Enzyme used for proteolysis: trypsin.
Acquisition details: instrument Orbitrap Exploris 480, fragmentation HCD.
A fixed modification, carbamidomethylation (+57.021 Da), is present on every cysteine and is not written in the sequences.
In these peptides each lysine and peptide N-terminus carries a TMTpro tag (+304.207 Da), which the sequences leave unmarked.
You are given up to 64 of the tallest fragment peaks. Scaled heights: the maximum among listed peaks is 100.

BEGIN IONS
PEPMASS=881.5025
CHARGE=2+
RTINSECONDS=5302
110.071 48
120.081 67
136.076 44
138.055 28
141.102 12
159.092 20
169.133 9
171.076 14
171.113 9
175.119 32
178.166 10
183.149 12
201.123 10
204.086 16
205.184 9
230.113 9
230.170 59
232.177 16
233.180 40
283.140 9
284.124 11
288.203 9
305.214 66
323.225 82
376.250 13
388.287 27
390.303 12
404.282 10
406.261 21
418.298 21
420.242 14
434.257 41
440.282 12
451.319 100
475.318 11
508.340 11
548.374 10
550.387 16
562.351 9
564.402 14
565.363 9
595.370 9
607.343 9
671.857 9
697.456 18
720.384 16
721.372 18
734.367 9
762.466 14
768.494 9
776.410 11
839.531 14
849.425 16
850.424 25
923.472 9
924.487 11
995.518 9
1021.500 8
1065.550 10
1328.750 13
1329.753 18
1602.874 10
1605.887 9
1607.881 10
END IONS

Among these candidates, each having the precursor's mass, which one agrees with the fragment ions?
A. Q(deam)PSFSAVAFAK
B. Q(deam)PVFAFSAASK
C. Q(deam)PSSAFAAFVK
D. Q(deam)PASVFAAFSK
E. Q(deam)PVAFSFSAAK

Chosen: C (Q(deam)PSSAFAAFVK). How many b and y ions match? 5 for A, 3 for B, 10 for C, 3 for D and 3 for E.

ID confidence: 99%
Annotated peaks: immonium F (120.081) | intact tag (305.214) | a1 (406.261) | b1 (434.257) | y1 (451.319) | y2 (550.387) | y9-H2O^2+ (607.343) | y3 (697.456) | y4 (768.494) | b5 (776.410) | y5 (839.531) | b6 (923.472) | b8 (1065.550) | y10 (1328.750) | y10 isotope (1329.753)